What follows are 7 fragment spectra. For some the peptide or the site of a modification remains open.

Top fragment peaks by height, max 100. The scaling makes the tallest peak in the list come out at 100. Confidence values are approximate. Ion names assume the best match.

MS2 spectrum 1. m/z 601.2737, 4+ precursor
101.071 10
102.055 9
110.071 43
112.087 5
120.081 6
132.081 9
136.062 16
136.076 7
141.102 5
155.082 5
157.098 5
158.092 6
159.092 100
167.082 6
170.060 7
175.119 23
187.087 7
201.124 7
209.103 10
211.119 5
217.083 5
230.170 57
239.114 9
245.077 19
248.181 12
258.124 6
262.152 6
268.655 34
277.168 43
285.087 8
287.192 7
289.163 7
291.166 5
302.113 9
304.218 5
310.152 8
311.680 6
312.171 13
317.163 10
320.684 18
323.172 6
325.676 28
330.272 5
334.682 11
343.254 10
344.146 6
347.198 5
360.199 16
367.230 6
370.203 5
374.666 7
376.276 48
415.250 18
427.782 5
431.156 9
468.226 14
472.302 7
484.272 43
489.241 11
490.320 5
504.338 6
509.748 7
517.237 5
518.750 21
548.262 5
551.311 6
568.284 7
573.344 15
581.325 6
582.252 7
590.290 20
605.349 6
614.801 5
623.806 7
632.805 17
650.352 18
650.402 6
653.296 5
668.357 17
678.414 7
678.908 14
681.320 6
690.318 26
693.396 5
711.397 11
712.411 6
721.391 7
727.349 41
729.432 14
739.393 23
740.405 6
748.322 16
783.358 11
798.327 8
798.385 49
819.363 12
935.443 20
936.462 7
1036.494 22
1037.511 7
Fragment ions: y1 at 175.119, y3 at 289.163, y4 at 360.199, y5 at 489.241, y6 at 590.290, y7 at 727.349, y8 at 798.385, y9 at 935.443, y9^2 at 468.226, y10 at 1036.494, y10^2 at 518.750, y11^2 at 568.284, y12^2 at 632.805, y13^2 at 690.318, y14^2 at 783.358, b1 at 287.192, b2 at 415.250, b3 at 582.252, y1-17 at 158.092, y10-18^2 at 509.748, y13-18^2 at 681.320, b3-98 at 484.272, b4-98 at 581.325, b5-98 at 668.357, b5-18 at 748.322, b6-98 at 739.393, b6-18 at 819.363, internal-VT at 201.124, internal-HA at 209.103, internal-TH-28 at 211.119, internal-DE-28 at 217.083, internal-TH at 239.114, internal-DE at 245.077, internal-AW at 258.124, internal-WD at 302.113, internal-THA at 310.152, internal-DEV at 344.146, internal-WDE at 431.156, Q immonium at 101.071, E immonium at 102.055, H immonium at 110.071, R-17 immonium at 112.087, W immonium at 159.092, whole tag at 230.170
Best match: [TMT6plex]-GQS[Phospho]PSAWDEVTHAHTEAGGR
Assignment confidence: 99%
Alternative assignments: none
Calculated monoisotopic mass: 2401.0651 Da

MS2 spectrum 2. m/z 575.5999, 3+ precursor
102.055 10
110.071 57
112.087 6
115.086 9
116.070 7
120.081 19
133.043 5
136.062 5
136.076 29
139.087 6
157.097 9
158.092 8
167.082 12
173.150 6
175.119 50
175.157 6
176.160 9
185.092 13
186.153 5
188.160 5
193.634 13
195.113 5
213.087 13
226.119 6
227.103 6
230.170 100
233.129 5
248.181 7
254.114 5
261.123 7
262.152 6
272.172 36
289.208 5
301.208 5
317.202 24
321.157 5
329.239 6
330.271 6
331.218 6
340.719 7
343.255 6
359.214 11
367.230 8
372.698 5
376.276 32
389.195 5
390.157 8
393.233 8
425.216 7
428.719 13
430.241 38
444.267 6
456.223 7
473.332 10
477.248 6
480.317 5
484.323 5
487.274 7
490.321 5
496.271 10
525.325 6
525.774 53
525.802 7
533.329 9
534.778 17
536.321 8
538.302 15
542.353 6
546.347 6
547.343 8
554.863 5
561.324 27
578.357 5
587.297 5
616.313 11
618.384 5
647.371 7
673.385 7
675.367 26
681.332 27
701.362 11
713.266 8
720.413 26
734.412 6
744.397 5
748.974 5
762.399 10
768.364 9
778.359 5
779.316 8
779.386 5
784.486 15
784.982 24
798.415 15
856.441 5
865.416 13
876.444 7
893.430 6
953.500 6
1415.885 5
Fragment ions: y1 at 175.119, y2 at 272.172, y6 at 779.316, y6^2 at 390.157, b1 at 317.202, b3 at 561.324, b4 at 675.367, b5 at 762.399, y1-17 at 158.092, y4-98 at 456.223, y6-98 at 681.332, y7-98 at 768.364, y8-98 at 865.416, a1 at 289.208, a3 at 533.329, a4 at 647.371, R-17 immonium at 112.087, F immonium at 120.081, whole tag at 230.170
Best match: [TMT6plex]-SPFNSPSPQDS[Phospho]PR
Assignment confidence: 99%
Alternative assignments: none
Calculated monoisotopic mass: 1723.7770 Da

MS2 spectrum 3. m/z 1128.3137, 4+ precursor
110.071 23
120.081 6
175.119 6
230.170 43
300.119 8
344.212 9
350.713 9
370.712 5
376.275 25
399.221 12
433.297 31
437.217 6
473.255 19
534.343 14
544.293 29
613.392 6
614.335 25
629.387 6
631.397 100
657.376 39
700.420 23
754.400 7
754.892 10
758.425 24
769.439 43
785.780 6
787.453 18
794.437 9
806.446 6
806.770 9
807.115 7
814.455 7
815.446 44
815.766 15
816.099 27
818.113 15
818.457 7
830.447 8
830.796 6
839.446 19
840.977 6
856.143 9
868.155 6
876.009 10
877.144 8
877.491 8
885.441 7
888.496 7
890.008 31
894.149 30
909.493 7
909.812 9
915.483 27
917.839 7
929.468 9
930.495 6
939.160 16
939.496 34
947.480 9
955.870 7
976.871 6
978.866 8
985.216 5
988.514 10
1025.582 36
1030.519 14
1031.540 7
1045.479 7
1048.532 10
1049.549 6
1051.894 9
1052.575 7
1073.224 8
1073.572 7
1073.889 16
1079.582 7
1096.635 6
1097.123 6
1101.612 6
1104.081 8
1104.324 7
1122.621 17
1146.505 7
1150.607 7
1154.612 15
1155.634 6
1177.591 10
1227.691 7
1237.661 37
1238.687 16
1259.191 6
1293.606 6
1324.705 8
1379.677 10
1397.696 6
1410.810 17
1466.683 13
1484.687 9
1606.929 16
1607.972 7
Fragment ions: y1 at 376.275, y2 at 433.297, y3 at 534.343, y4 at 631.397, y8 at 1146.505, b1 at 344.212, b2 at 473.255, b3 at 544.293, b4 at 657.376, b5 at 758.425, b6 at 815.446, b8 at 1025.582, b10 at 1237.661, b11 at 1324.705, b13^2 at 890.008, b18^2 at 1154.612, b19^3 at 815.766, b20^3 at 839.446, b21^3 at 877.144, b22^3 at 915.483, b23^3 at 939.160, b27^3 at 1073.224, y4-18 at 613.392, y5-98 at 700.420, y5-98^2 at 350.713, y6-98 at 787.453, y7-98 at 947.480, y8-98 at 1048.532, y12-98 at 1484.687, internal-PDS at 300.119, internal-IDHA at 437.217, H immonium at 110.071, F immonium at 120.081, whole tag at 230.170, b19^3 M+1 at 816.099, b23^3 M+1 at 939.496
Best match: [TMT6plex]-NEAITGPLPDSPK[TMT6plex]PM[Oxidation]GIDHAIDALSSDFTC[Carbamidomethyl]SS[Phospho]PTGK[TMT6plex]
Assignment confidence: 98%
Alternative assignments: none
Calculated monoisotopic mass: 4509.2053 Da

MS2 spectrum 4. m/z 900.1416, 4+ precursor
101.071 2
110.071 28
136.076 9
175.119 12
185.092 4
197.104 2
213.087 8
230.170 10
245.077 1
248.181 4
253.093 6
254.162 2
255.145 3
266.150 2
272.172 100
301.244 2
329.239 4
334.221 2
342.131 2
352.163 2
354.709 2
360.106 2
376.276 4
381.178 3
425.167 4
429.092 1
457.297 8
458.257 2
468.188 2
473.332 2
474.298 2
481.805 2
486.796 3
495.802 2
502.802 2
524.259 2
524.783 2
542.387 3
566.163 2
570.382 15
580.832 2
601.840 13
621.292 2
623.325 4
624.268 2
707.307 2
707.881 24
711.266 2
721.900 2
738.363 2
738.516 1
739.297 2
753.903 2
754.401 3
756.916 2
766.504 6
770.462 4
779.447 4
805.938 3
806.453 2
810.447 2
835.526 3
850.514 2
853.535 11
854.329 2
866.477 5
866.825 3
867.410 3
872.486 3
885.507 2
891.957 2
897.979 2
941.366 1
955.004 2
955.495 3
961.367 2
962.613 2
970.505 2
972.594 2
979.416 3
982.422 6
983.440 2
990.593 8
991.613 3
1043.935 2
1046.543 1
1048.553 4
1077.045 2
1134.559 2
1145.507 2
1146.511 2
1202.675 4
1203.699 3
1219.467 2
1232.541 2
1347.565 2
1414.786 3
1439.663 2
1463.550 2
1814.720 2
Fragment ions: y1 at 175.119, y2 at 272.172, y4 at 524.259, y5 at 623.325, y8 at 982.422, b1 at 329.239, b2 at 457.297, b3 at 570.382, b5 at 766.504, b6 at 853.535, b7 at 990.593, b7^2 at 495.802, b9 at 1202.675, b9^2 at 601.840, b11^2 at 707.881, b13^2 at 805.938, y2-18 at 254.162, y2-17 at 255.145, b6-18 at 835.526, b7-18^2 at 486.796, a1 at 301.244, a3 at 542.387, internal-PD-28 at 185.092, internal-PD at 213.087, internal-ED at 245.077, internal-HD at 253.093, internal-DVH at 352.163, internal-EDD at 360.106, internal-PDPD at 425.167, internal-PDPDPV at 621.292, Q immonium at 101.071, H immonium at 110.071, Y immonium at 136.076, whole tag at 230.170
Best match: [TMT6plex]-VQIPVSHPDPDPVS[Phospho]DNEDDSYDEDVHDPR
Assignment confidence: 65%
Alternative assignments: [TMT6plex]-VQIPVSHPDPDPVSDNEDDSY[Phospho]DEDVHDPR (25%); [TMT6plex]-VQIPVSHPDPDPVSDNEDDS[Phospho]YDEDVHDPR (10%)

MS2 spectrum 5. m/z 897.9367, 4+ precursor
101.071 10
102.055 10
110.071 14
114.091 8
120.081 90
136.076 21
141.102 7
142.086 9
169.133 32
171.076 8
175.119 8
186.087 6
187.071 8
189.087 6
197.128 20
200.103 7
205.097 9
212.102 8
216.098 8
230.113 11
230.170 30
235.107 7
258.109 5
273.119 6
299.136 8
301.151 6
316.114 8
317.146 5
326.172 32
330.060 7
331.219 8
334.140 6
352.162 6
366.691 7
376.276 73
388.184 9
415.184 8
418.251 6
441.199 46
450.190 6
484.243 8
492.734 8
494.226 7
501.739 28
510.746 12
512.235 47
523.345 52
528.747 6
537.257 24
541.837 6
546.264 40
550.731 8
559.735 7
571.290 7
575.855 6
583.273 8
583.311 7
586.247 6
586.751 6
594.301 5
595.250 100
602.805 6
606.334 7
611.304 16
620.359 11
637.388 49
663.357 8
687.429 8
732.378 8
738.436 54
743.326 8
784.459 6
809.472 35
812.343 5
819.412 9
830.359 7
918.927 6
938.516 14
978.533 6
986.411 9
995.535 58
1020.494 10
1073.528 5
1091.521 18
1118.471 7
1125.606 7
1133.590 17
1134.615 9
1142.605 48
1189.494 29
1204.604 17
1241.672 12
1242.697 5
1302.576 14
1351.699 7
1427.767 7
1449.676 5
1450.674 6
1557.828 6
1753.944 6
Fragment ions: y1 at 376.276, y2 at 523.345, y3 at 637.388, y4 at 738.436, y5 at 809.472, y6 at 938.516, y7 at 995.535, y8 at 1142.605, y9 at 1241.672, b1 at 331.219, b2 at 418.251, b10 at 1189.494, b11 at 1302.576, y3-17 at 620.359, b6-98 at 732.378, b6-18 at 812.343, b7-98 at 819.412, b8-18 at 986.411, b10-98 at 1091.521, b11-98 at 1204.604, internal-PV-28 at 169.133, internal-ST-18 at 171.076, internal-NA at 186.087, internal-DA at 187.071, internal-ST at 189.087, internal-PV at 197.128, internal-QA at 200.103, internal-FG at 205.097, internal-TQ-18 at 212.102, internal-TN at 216.098, internal-TQ at 230.113, internal-FS at 235.107, internal-GEA at 258.109, internal-SNA at 273.119, internal-STQ-18 at 299.136, internal-TQA at 301.151, internal-EDA at 316.114, internal-STQ at 317.146, internal-PVE at 326.172, internal-FGE at 334.140, internal-STQA at 388.184, internal-VEDA at 415.184, internal-PVED at 441.199, internal-PVEDA at 512.235, internal-PVEDAV at 611.304, Q immonium at 101.071, E immonium at 102.055, F immonium at 120.081, whole tag at 230.170
Best match: [TMT6plex]-TSS[Phospho]TGSSSNALFSTQAPVEDAVFGEATNFK[TMT6plex]
Assignment confidence: 50%
Alternative assignments: [TMT6plex]-TSSTGS[Phospho]SSNALFSTQAPVEDAVFGEATNFK[TMT6plex] (30%); [TMT6plex]-TSST[Phospho]GSSSNALFSTQAPVEDAVFGEATNFK[TMT6plex] (10%)

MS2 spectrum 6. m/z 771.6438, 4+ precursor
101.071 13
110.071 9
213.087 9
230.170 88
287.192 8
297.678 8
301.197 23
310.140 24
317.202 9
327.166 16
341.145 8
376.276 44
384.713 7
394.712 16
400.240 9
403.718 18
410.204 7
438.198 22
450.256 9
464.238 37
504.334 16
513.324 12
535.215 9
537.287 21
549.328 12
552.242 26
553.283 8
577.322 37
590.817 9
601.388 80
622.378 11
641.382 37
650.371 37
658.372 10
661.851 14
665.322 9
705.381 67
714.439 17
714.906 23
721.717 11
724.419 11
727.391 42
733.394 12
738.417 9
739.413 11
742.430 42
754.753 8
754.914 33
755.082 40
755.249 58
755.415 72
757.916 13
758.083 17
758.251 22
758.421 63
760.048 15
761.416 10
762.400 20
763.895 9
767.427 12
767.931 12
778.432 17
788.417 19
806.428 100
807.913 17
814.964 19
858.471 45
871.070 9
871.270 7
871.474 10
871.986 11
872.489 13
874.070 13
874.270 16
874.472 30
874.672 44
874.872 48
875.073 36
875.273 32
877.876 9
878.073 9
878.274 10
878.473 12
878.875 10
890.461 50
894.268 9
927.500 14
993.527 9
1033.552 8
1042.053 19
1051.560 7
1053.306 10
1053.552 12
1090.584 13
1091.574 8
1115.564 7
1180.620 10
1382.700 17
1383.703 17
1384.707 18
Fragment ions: y1 at 376.276, y2 at 504.334, y3 at 601.388, y3^2 at 301.197, y4 at 761.416, y5 at 858.471, y9^2 at 763.895, y16^3 at 760.048, b1 at 317.202, b2 at 464.238, b3 at 577.322, b4 at 705.381, b5 at 806.428, b8 at 1115.564, y6-98 at 927.500, y9-98^2 at 714.906, y10-98^2 at 758.421, y11-98^2 at 814.964, y12-98^2 at 871.986, y14-98^2 at 993.527, y15-98^2 at 1042.053, y16-98^2 at 1090.584, b2-64 at 400.240, b3-64 at 513.324, b4-64 at 641.382, b5-64 at 742.430, b5-18 at 788.417, b8-64 at 1051.560, a3 at 549.328, a5 at 778.432, internal-PPD at 310.140, internal-QTP at 327.166, internal-PDQ at 341.145, internal-PPDQ at 438.198, internal-PPDQN at 552.242, internal-PPDQNL at 665.322, Q immonium at 101.071, whole tag at 230.170, y12-98^2 M+1 at 872.489
Best match: [TMT6plex]-SM[Oxidation]LQTPPDQNLSGSK[TMT6plex]S[Phospho]PC[Carbamidomethyl]PQK[TMT6plex]
Assignment confidence: 95%
Alternative assignments: none
Calculated monoisotopic mass: 3082.5437 Da

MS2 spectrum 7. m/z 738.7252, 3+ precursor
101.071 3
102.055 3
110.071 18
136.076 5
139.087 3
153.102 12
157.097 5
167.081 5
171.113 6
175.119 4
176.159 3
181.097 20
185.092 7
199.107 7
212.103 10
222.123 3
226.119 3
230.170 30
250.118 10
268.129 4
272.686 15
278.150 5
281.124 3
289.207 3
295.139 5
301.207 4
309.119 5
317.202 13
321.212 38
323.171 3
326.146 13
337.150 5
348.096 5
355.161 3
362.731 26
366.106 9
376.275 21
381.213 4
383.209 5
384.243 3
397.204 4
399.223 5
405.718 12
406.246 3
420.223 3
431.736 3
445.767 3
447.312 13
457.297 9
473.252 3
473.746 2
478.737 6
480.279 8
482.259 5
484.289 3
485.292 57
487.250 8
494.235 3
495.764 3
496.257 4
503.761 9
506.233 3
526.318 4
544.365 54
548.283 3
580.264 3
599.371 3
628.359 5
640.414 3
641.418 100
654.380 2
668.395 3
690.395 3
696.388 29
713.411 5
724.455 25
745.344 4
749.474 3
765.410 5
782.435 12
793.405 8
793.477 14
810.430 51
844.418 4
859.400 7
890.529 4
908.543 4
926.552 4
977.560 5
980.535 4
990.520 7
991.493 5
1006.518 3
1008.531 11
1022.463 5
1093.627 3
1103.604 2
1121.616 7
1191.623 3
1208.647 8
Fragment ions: y1 at 376.275, y2 at 447.312, y3 at 544.365, y3^2 at 272.686, y4 at 641.418, y4^2 at 321.212, y7 at 1006.518, y7^2 at 503.761, b1 at 317.202, b3 at 485.292, b5 at 696.388, b6 at 810.430, b8 at 1008.531, b9 at 1121.616, b10 at 1208.647, y5-98 at 724.455, y5-98^2 at 362.731, y6-98^2 at 406.246, y7-98 at 908.543, b6-17 at 793.405, b8-18 at 990.520, b9-18 at 1103.604, b10-17 at 1191.623, a1 at 289.207, a3 at 457.297, a5 at 668.395, a6 at 782.435, a8 at 980.535, internal-SP-28 at 157.097, internal-SP-18 at 167.081, internal-PT-28 at 171.113, internal-PT-18 at 181.097, internal-SP at 185.092, internal-PT at 199.107, internal-PN at 212.103, internal-PNN at 326.146, internal-PST[Phospho]-18 at 348.096, internal-PST[Phospho] at 366.106, internal-PTLS at 399.223, internal-PAPNN at 494.235, whole tag at 230.170
Best match: [TMT6plex]-SPAPNNPTLSPST[Phospho]PPAK[TMT6plex]
Assignment confidence: 95%
Alternative assignments: none
Calculated monoisotopic mass: 2213.1499 Da

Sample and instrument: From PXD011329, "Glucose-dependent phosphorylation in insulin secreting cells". The sample is from Rattus norvegicus. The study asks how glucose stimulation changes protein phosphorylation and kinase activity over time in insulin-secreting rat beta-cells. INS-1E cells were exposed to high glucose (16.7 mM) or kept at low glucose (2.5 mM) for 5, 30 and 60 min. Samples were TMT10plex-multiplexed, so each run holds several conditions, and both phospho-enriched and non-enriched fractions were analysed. The enzyme used for digestion was trypsin. Acquisition instrument: LTQ Orbitrap Elite.